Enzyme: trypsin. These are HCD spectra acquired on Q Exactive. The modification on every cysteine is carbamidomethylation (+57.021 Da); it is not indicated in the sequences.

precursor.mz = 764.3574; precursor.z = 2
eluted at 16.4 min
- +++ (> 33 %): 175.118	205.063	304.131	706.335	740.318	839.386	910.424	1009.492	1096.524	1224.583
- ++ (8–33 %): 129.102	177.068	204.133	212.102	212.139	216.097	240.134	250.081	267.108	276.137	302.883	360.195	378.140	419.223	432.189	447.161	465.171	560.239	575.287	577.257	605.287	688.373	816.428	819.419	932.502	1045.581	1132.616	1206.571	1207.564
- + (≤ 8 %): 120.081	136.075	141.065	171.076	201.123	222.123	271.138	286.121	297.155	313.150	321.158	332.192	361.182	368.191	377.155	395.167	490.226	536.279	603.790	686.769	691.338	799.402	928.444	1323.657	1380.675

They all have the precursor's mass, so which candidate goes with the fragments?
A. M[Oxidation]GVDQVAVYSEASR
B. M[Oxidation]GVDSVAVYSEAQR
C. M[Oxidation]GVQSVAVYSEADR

Option C. The b and y ion matches total 6 for A, 6 for B and 15 for C.

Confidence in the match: 99%
Fragment ions: 175.118: y1+, 361.182: y3+, 490.226: y4+, 577.257: y5+, 740.318: y6+, 839.386: y7+, 910.424: y8+, 1009.492: y9+, 1096.524: y10+, 1224.583: y11+, 1323.657: y12+, 1380.675: y13+, 205.063: b2+, 304.131: b3+, 432.189: b4+, 1206.571: y11-H2O+, 1207.564: y11-NH3+, 603.790: y11-H2O++, 141.065: b2-CH4SO+, 240.134: b3-CH4SO+, 286.121: b3-H2O+, 368.191: b4-CH4SO+, 177.068: a2+, 276.137: a3+, 216.097: internal-QS, 136.075: Y immonium